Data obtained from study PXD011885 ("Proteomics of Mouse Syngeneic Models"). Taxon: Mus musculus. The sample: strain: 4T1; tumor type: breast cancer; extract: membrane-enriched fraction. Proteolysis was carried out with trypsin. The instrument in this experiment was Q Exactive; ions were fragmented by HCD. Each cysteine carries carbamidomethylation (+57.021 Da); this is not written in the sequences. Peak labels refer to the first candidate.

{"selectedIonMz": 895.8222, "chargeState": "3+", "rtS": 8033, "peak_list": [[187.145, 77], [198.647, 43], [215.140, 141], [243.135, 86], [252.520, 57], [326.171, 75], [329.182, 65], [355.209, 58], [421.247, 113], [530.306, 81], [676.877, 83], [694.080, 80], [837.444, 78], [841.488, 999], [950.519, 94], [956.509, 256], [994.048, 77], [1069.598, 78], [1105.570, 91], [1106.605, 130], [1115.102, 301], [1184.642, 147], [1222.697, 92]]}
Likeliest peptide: unknown
Measured neutral mass: 2684.445 Da